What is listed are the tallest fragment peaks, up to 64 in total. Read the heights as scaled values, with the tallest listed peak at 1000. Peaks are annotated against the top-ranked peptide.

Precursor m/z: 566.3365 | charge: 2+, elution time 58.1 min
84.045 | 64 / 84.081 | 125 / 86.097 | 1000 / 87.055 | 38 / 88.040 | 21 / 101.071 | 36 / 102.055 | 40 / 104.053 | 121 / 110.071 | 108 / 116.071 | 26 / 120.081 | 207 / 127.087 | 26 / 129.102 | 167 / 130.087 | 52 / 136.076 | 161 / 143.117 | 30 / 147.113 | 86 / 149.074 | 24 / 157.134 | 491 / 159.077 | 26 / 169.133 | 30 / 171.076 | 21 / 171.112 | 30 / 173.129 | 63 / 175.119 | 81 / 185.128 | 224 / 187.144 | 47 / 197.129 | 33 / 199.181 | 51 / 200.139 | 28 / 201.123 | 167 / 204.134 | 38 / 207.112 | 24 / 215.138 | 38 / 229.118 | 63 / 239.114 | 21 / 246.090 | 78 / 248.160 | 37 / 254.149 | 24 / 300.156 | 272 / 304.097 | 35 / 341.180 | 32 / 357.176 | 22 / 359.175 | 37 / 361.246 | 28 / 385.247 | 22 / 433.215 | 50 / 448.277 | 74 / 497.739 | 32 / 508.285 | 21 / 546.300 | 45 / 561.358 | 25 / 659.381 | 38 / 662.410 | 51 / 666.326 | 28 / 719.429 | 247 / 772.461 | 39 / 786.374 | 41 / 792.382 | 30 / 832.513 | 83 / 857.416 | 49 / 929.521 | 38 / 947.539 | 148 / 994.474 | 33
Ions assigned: 147.113 is y1 | 248.160 is y2 | 361.246 is y3 | 448.277 is y4 | 561.358 is y5 | 662.410 is y6 | 719.429 is y7 | 832.513 is y8 | 947.539 is y9 | 185.128 is b2 | 300.156 is b3 | 129.102 is y1-H2O | 130.087 is y1-NH3 | 929.521 is y9-H2O | 157.134 is a2 | 143.117 is internal LG-CO | 159.077 is internal GT | 171.112 is internal LG | 173.129 is internal IS-CO | 187.144 is internal TI-CO | 197.129 is internal TI-H2O | 201.123 is internal IS | 215.138 is internal TI | 229.118 is internal LD | 385.247 is internal LGTI | 84.081 is imm(K-NH3) | 86.097 is imm(L/I) | 88.040 is imm(D)
Shortlist:
  ALDLGTISLTK: near certain
Chemical formula: C50H90N12O17
Theoretical neutral mass: 1130.6547 Da
Share of listed intensity explained: 67%
Bonds covered: 9 of 10
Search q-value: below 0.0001
Neutral mass: 1130.658 Da

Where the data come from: Species: Maribacter sp. MAR_2009_72. Cleaved with trypsin. MS/MS on Q Exactive HF, fragmentation by HCD.